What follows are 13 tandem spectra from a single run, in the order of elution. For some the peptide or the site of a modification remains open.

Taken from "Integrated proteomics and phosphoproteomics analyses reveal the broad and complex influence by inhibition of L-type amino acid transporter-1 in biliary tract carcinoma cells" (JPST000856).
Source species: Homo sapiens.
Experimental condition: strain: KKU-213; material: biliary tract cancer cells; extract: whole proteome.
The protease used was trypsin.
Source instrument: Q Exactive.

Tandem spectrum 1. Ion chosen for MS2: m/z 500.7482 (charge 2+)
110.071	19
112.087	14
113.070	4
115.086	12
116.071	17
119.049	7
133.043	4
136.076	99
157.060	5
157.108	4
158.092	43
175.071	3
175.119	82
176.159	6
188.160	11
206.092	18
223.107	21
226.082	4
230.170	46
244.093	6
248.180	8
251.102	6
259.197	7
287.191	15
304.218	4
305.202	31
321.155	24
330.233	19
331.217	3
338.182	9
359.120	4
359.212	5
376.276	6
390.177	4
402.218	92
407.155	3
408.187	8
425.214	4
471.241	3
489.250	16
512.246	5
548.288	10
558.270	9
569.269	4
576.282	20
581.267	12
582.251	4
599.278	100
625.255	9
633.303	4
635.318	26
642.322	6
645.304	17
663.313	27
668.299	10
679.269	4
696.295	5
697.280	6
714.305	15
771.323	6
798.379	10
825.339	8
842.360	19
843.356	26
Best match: (tmt)-GN(deam)SSSYR
P(correct): 99%
Ion assignments: y1 = 175.119 | y2 = 338.182 | y3 = 425.214 | y4 = 512.246 | y5 = 599.278 | y6 = 714.305 | b1 = 287.191 | b2 = 402.218 | b3 = 489.250 | b4 = 576.282 | b5 = 663.313 | y1-H2O = 157.108 | y1-NH3 = 158.092 | y2-NH3 = 321.155 | y3-NH3 = 408.187 | y5-H2O = 581.267 | y5-NH3 = 582.251 | y6-H2O = 696.295 | y6-NH3 = 697.280 | b3-H2O = 471.241 | b4-H2O = 558.270 | b5-H2O = 645.304 | a1 = 259.197 | a4 = 548.288 | a5 = 635.318 | int SS-H2O = 157.060 | int SS = 175.071 | int SY-CO = 223.107 | int SY = 251.102 | Imm-R-NH3 = 112.087 | Imm-Y = 136.076 | tag ion = 230.170

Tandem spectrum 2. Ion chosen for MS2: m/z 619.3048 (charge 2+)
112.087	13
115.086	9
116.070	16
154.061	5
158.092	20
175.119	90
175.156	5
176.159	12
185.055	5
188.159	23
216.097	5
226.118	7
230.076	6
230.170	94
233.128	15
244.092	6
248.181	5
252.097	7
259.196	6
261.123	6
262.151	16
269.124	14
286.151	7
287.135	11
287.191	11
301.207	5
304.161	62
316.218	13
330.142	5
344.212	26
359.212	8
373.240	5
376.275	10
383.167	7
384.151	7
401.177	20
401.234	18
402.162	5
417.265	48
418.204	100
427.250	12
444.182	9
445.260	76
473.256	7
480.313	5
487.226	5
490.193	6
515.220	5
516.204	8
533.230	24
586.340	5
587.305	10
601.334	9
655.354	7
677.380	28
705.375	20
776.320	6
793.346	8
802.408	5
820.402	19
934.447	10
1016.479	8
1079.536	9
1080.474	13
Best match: (tmt)-GGTPYN(deam)NER
P(correct): 95%
Ion assignments: y1 = 175.119 | y2 = 304.161 | y3 = 418.204 | y4 = 533.230 | y6 = 793.346 | b1 = 287.191 | b2 = 344.212 | b3 = 445.260 | b5 = 705.375 | b6 = 820.402 | b7 = 934.447 | y1-NH3 = 158.092 | y2-H2O = 286.151 | y2-NH3 = 287.135 | y3-NH3 = 401.177 | y4-H2O = 515.220 | y4-NH3 = 516.204 | y6-NH3 = 776.320 | b3-H2O = 427.250 | a1 = 259.196 | a2 = 316.218 | a3 = 417.265 | a5 = 677.380 | int NE-CO = 216.097 | int N(deam)N = 230.076 | int PY-CO = 233.128 | int NE = 244.092 | int PY = 261.123 | int PYN(deam)N = 490.193 | Imm-R-NH3 = 112.087 | tag ion = 230.170

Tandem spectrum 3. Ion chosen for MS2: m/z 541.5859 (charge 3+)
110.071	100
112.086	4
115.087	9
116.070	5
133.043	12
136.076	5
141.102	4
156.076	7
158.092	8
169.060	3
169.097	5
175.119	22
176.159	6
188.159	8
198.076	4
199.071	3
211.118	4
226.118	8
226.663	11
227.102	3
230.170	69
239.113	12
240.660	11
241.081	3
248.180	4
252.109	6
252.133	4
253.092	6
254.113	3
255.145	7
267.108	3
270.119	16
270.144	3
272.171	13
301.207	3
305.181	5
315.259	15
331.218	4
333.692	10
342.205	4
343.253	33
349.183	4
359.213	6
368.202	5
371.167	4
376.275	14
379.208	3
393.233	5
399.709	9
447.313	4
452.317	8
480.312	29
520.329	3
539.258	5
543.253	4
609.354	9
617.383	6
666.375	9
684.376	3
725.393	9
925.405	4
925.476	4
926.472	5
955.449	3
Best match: (tmt)-IHEGC(cam)EEPATHN
P(correct): 99%
Ion assignments: y2 = 270.119 | y3 = 371.167 | y5 = 539.258 | b1 = 343.253 | b2 = 480.312 | b2²⁺ = 240.660 | b3 = 609.354 | b3²⁺ = 305.181 | b4 = 666.375 | b4²⁺ = 333.692 | b6 = 955.449 | y2-H2O = 252.109 | y2-NH3 = 253.092 | a1 = 315.259 | a2 = 452.317 | int PA-CO = 141.102 | int PA = 169.097 | int TH-CO = 211.118 | int EP = 227.102 | int TH = 239.113 | int PAT-H2O = 252.133 | int HE = 267.108 | int PAT = 270.144 | Imm-H = 110.071 | Imm-C(cam) = 133.043 | tag ion = 230.170

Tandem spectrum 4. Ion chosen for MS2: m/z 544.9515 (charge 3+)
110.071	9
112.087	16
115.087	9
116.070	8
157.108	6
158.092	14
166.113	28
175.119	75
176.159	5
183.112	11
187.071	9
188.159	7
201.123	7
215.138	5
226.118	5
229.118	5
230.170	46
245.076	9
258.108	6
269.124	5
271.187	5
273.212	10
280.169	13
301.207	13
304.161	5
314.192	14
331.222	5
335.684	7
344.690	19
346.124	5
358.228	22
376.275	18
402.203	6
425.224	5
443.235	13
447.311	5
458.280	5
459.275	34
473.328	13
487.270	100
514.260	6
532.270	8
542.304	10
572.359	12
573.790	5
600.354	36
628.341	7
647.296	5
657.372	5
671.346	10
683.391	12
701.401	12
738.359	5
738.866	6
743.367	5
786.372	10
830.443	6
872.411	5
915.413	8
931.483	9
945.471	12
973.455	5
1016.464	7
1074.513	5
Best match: unknown

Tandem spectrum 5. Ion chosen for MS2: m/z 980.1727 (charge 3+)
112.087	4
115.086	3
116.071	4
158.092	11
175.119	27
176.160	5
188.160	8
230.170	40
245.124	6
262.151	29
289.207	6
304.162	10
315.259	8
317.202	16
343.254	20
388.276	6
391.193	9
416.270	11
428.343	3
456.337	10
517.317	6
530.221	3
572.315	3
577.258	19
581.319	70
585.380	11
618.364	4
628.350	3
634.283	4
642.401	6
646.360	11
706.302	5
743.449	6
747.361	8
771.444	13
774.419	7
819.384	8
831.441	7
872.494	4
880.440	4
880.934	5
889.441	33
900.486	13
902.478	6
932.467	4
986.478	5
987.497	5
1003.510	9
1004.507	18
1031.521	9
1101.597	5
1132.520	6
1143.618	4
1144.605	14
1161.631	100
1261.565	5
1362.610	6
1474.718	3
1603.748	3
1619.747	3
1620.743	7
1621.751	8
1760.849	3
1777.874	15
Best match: (tmt)-LALDIEIAT(ph)Y(ph)RK(tmt)LLEGEESR with an M+1 precursor
P(correct): 85%
Ion assignments: y1 = 175.119 | y2 = 262.151 | y3 = 391.193 | y5 = 577.258 | y6 = 706.302 | y7 = 819.384 | y8 = 932.467 | b1 = 343.254 | b4 = 642.401 | y1-NH3 = 158.092 | y2-NH3 = 245.124 | a1 = 315.259 | Imm-R-NH3 = 112.087 | tag ion = 230.170

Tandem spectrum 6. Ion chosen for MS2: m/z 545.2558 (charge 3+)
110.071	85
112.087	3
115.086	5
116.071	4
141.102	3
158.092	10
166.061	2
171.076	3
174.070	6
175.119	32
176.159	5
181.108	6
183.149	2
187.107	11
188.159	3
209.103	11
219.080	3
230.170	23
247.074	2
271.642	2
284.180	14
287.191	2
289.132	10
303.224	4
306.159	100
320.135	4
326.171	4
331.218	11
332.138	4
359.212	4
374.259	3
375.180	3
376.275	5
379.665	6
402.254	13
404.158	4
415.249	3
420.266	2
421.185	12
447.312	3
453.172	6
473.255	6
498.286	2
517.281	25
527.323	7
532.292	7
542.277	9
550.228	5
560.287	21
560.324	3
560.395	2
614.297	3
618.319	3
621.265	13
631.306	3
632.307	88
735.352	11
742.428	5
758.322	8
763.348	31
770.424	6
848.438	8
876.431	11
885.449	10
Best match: (tmt)-TAN(deam)DMIHAEN(deam)MR
P(correct): 99%
Ion assignments: y1 = 175.119 | y2 = 306.159 | y3 = 421.185 | y4 = 550.228 | y5 = 621.265 | y6 = 758.322 | y6²⁺ = 379.665 | b1 = 331.218 | b2 = 402.254 | b3 = 517.281 | b4 = 632.307 | b5 = 763.348 | b6 = 876.431 | y1-NH3 = 158.092 | y2-NH3 = 289.132 | y3-NH3 = 404.158 | b4-H2O = 614.297 | a1 = 303.224 | a2 = 374.259 | a5 = 735.352 | a6 = 848.438 | int HA-CO = 181.108 | int HA = 209.103 | int DM-CO = 219.080 | int DM = 247.074 | int HAEN(deam) = 453.172 | Imm-H = 110.071 | Imm-R-NH3 = 112.087 | tag ion = 230.170

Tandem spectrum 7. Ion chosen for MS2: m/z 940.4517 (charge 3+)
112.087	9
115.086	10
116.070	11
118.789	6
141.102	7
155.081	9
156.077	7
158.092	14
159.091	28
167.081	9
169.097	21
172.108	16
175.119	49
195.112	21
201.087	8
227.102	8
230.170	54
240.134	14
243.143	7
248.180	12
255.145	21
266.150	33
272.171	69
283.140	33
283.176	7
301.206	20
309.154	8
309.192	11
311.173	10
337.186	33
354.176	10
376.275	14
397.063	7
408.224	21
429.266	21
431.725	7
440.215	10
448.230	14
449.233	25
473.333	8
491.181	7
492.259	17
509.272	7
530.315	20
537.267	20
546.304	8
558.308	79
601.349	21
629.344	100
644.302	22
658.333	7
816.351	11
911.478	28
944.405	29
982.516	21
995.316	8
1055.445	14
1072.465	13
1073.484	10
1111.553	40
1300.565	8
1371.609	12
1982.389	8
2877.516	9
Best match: (tmt)-AQEAPGQAEPPAAAEVQGAGN(deam)ENEPR with an M+1 precursor
P(correct): 90%
Ion assignments: y1 = 175.119 | y2 = 272.171 | y5 = 644.302 | y7 = 816.351 | y9 = 944.405 | y10 = 1072.465 | y12 = 1300.565 | y13 = 1371.609 | b1 = 301.206 | b2 = 429.266 | b3 = 558.308 | b4 = 629.344 | b7 = 911.478 | b8 = 982.516 | b9 = 1111.553 | y1-NH3 = 158.092 | y2-NH3 = 255.145 | y10-NH3 = 1055.445 | a3 = 530.315 | a4 = 601.349 | int AP-CO = 141.102 | int PG = 155.081 | int AP = 169.097 | int PP = 195.112 | int EA = 201.087 | int EP = 227.102 | int PAA = 240.134 | int PPA = 266.150 | int PGQ = 283.140 | int PAAA = 311.173 | int PPAA = 337.186 | int APGQ = 354.176 | int PPAAA = 408.224 | int PAAAE = 440.215 | int PPAAAE = 537.267 | Imm-R-NH3 = 112.087 | tag ion = 230.170

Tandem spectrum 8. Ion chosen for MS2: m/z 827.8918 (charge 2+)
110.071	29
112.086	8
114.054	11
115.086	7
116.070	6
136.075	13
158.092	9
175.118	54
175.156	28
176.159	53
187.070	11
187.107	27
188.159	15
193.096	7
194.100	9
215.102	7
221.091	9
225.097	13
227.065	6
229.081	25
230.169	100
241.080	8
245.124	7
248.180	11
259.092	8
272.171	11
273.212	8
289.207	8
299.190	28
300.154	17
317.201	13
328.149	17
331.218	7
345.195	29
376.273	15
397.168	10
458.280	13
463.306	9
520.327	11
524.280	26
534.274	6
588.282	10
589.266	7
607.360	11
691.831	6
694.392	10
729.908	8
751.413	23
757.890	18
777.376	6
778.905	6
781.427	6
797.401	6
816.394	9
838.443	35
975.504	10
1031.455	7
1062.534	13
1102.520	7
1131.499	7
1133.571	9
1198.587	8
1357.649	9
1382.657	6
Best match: (tmt)-N(deam)EDLNAEDVYSR
P(correct): 55%
Ion assignments: y1 = 175.118 | y4 = 524.280 | b1 = 345.195 | b3 = 589.266 | b5 = 816.394 | b8 = 1131.499 | y1-NH3 = 158.092 | y2-NH3 = 245.124 | a1 = 317.201 | Imm-R-NH3 = 112.086 | Imm-Y = 136.075 | tag ion = 230.169

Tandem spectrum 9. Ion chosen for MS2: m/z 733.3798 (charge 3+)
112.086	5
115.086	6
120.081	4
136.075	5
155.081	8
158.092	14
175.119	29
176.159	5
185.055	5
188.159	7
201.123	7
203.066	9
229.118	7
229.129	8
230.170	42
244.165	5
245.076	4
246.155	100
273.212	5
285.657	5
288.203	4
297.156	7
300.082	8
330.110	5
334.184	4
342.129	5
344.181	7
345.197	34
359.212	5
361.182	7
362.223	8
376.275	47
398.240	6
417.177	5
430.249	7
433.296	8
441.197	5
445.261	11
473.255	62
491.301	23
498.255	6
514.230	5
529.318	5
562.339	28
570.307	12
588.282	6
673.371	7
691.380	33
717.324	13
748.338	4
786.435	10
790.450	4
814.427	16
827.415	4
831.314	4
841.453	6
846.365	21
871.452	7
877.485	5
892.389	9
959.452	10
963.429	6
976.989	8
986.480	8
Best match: (tmt)-N(deam)ENEEILERPAQLAN(deam)AR
P(correct): 55%
Alternative assignments: (tmt)-NEN(deam)EEILERPAQLAN(deam)AR - 40%
The site of the modification is ambiguous.
Ion assignments (best match): y1 = 175.119 | y2 = 246.155 | y3 = 361.182 | y8 = 841.453 | b1 = 345.197 | b3 = 588.282 | b4 = 717.324 | b5 = 846.365 | b6 = 959.452 | b12²⁺ = 827.415 | b15²⁺ = 976.989 | y1-NH3 = 158.092 | y2-NH3 = 229.129 | int PAQ = 297.156 | Imm-R-NH3 = 112.086 | tag ion = 230.170

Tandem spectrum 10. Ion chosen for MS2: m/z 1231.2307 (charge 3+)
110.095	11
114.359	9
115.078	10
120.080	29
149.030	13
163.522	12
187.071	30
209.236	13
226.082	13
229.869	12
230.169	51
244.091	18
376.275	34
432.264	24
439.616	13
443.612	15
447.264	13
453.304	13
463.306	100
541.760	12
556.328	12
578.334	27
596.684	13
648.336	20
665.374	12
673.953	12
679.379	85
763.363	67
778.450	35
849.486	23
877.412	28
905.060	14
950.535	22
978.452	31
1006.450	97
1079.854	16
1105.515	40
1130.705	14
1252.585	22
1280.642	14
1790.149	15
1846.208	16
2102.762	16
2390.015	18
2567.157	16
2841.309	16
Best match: (tmt)-TTSEDNEVFGEADANQNN(deam)GTSSQDTAVTDSK(tmt)
P(correct): 60%
Alternative assignments: (tmt)-TTSEDNEVFGEADANQN(deam)NGTSSQDTAVTDSK(tmt) - 10%; (tmt)-TTSEDNEVFGEADAN(deam)QNNGTSSQDTAVTDSK(tmt) - 10%
Ion assignments (best match): y1 = 376.275 | y2 = 463.306 | y3 = 578.334 | y4 = 679.379 | y5 = 778.450 | y6 = 849.486 | y7 = 950.535 | y10 = 1280.642 | b2 = 432.264 | b4 = 648.336 | b5 = 763.363 | b6 = 877.412 | b7 = 1006.450 | b8 = 1105.515 | b9 = 1252.585 | a7 = 978.452 | int GE = 187.071 | int NE-H2O = 226.082 | int NE = 244.091 | Imm-F = 120.080 | tag ion = 230.169

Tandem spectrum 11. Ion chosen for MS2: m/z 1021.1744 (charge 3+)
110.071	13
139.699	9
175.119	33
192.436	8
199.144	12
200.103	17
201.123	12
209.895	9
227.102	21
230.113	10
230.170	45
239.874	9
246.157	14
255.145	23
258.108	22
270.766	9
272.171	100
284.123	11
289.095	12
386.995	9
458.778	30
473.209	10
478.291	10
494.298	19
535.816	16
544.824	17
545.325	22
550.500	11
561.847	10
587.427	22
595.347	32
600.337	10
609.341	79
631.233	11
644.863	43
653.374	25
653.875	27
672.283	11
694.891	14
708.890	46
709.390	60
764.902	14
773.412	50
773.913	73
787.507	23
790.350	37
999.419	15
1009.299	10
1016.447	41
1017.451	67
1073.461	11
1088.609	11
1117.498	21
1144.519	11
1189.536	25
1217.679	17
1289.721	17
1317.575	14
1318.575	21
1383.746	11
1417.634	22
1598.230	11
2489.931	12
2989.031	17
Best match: (tmt)-K(tmt)AEEATEAQ(deam)EVVEATPEGAC(cam)TEPR
P(correct): 80%
Ion assignments: y1 = 175.119 | y2 = 272.171 | y7 = 790.350 | y9 = 1016.447 | y10 = 1117.498 | y12 = 1317.575 | b1 = 587.427 | b3 = 787.507 | b4²⁺ = 458.778 | b5²⁺ = 494.298 | b6²⁺ = 544.824 | b7 = 1217.679 | b7²⁺ = 609.341 | b8²⁺ = 644.863 | b9²⁺ = 709.390 | b10²⁺ = 773.913 | y2-NH3 = 255.145 | y9-NH3 = 999.419 | b6-H2O²⁺ = 535.816 | b7-H2O²⁺ = 600.337 | b10-H2O²⁺ = 764.902 | int VV = 199.144 | int PE = 227.102 | int EGA = 258.108 | int PEG = 284.123 | int GAC(cam) = 289.095 | tag ion = 230.170 | b6²⁺ isotope = 545.325 | y12 isotope = 1318.575

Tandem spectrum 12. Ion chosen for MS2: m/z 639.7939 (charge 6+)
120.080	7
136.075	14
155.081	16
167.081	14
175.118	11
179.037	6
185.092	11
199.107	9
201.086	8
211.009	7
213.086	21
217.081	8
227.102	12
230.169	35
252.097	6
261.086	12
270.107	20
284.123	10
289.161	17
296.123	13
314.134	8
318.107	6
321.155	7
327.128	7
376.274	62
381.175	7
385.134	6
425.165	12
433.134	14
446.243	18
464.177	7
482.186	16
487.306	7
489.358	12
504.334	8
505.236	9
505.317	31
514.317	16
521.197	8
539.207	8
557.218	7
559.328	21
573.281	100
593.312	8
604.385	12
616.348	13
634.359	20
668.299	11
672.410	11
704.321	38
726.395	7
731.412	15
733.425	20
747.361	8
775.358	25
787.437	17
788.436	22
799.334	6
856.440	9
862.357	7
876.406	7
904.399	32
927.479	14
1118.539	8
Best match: (tmt)-GGGGDMAEPSEAGDAPPDDGPPGELGPDGPDGPEEK(tmt) with an M+2 precursor
P(correct): 90%
Ion assignments: y1 = 376.274 | y2 = 505.317 | y3 = 634.359 | y4 = 731.412 | y5 = 788.436 | b5 = 573.281 | b6 = 704.321 | b7 = 775.358 | b8 = 904.399 | y2-H2O = 487.306 | y3-H2O = 616.348 | a7 = 747.361 | a8 = 876.406 | int DGP = 270.107 | int DAP = 284.123 | int EPS-H2O = 296.123 | int EPS = 314.134 | int GPDG = 327.128 | int DAPP = 381.175 | int PDDG = 385.134 | int PPDD = 425.165 | int PPDDG = 482.186 | int PDGPDG = 539.207 | int PSEAGD = 557.218 | tag ion = 230.169

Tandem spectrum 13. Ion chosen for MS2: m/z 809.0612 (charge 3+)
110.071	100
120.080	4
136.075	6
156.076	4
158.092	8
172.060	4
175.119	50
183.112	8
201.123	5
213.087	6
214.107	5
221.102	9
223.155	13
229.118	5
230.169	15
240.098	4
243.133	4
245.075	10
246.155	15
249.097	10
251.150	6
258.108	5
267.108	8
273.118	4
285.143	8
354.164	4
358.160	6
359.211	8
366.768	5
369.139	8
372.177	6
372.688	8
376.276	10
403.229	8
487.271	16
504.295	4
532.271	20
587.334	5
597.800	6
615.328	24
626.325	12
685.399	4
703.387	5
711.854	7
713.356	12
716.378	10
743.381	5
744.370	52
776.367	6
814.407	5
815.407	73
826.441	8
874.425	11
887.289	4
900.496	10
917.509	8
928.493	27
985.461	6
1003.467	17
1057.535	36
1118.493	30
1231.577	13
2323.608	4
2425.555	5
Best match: (tmt)-EQQEAIEHIDEVQN(deam)EIDR
P(correct): 80%
Alternative assignments: (tmt)-EQQEAIEHIDEVQ(deam)NEIDR - 20%
The site of the modification is ambiguous.
Ion assignments (best match): y1 = 175.119 | y3 = 403.229 | y4 = 532.271 | y7 = 874.425 | y8 = 1003.467 | y9 = 1118.493 | y10 = 1231.577 | b1 = 359.211 | b2 = 487.271 | b3 = 615.328 | b4 = 744.370 | b5 = 815.407 | b6 = 928.493 | b7 = 1057.535 | b8²⁺ = 597.800 | b10²⁺ = 711.854 | y1-NH3 = 158.092 | y2-NH3 = 273.118 | y8-H2O = 985.461 | a3 = 587.334 | a4 = 716.378 | a6 = 900.496 | int ID-CO = 201.123 | int HI-CO = 223.155 | int ID = 229.118 | int QE-H2O = 240.098 | int IE = 243.133 | int DE = 245.075 | int EH-H2O = 249.097 | int HI = 251.150 | int QE = 258.108 | int EH = 267.108 | int IDE = 358.160 | Imm-H = 110.071 | tag ion = 230.169